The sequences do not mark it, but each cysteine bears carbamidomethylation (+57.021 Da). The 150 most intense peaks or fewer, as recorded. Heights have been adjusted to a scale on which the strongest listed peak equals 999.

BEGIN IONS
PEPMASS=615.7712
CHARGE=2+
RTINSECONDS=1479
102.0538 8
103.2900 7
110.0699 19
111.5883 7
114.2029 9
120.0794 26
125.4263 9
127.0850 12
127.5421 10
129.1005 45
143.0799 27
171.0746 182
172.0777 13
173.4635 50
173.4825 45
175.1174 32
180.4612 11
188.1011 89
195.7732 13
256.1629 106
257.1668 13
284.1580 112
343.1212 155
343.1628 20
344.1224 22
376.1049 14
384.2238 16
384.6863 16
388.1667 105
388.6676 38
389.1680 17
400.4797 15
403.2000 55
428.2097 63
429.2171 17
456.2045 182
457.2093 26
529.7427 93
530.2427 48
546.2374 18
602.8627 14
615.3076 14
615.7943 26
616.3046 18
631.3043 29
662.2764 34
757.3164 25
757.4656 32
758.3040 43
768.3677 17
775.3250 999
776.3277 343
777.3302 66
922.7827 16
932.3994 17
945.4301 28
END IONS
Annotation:
- y_1, 175.1174
- y_3, 403.2000
- y_6, 662.2764
- y_7, 775.3250
- y_7 2+, 388.1667
- y_9, 945.4301
- y_10 2+, 529.7427
- b_4, 343.1212
- b_5, 456.2045
- y_7-H2O, 757.3164
- y_7-NH3, 758.3040
- a_5, 428.2097
- internal-P[+15.9949]G-CO, 143.0799
- internal-P[+15.9949]G, 171.0746
- internal-P[+15.9949]GI, 284.1580
- internal-P[+15.9949]G isotope, 172.0777
- b_4 isotope, 344.1224
- y_7 2+ isotope, 388.6676
- y_7 2+ 2nd isotope, 389.1680
- a_5 isotope, 429.2171
- b_5 isotope, 457.2093
- y_10 2+ isotope, 530.2427
- y_7 isotope, 776.3277
- y_7 2nd isotope, 777.3302
Possible identities:
* GDP[+15.9949]GIP[+15.9949]GSDNNR: 90%
Mods: oxidation on P3 and oxidation on P6; Calculated mass: 1229.5273 Da; Error: +0.5 ppm; Explained intensity: 78%; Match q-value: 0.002

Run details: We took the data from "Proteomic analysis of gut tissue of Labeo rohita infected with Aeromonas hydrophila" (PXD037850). The sample comes from Labeo rohita. Experimental condition: material: intestine tissue; treatment: vehicle (PBS injection); time: 48 hours post infection. Digestion was done with trypsin. Tandem mass spectra were obtained on Orbitrap Fusion by means of HCD fragmentation.